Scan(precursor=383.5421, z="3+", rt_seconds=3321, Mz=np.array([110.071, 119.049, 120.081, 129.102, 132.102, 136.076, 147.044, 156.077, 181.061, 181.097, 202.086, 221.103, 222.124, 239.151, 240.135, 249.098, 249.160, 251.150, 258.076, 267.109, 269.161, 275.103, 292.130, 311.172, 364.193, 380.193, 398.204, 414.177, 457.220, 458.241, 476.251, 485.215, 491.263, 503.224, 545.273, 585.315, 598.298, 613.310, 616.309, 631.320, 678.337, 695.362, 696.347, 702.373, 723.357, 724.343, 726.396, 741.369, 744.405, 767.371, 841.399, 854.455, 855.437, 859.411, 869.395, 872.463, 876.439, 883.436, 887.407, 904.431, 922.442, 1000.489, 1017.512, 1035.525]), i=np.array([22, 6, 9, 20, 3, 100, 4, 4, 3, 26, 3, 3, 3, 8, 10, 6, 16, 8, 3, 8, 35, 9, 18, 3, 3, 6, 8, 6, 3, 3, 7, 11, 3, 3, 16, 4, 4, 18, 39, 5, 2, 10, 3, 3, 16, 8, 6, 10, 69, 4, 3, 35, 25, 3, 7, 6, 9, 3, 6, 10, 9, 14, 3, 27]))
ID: IYQKAFEHL (99%)
Molecular formula: C55H81N13O14; Share of listed intensity explained: 68%; Bonds covered: 8 of 8; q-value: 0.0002; Organism: Homo sapiens
Peak labels: imm H (110.071), imm F (120.081), y1 (132.102), imm Y (136.076), int. EH-H2O (249.098), a2 (249.160), y2-H2O (251.150), int. EH (267.109), y2 (269.161), int. YQ (292.130), y6-NH3^2 (364.193), y3-H2O (380.193), y3 (398.204), int. FEH (414.177), int. KAFE (476.251), int. AFEH (485.215), int. YQKA (491.263), y4 (545.273), y5-H2O (598.298), y5 (616.309), y6-H2O (726.396), y6 (744.405), y7-H2O (854.455), y7-NH3 (855.437), y7 (872.463), b8-NH3 (1000.489), b8 (1017.512), y8 (1035.525)

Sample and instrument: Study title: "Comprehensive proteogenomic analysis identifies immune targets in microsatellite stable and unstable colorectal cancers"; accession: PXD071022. The biological source of the sample is Homo sapiens. Sample details: material: primary tumor tissue (large intestine); clinical group: colorectal adenocarcinoma; extract: HLA class I peptides (W6/32 immunoprecipitation). Enzyme field: none; sample not digested. What were the spectra measured on? Orbitrap Ascend.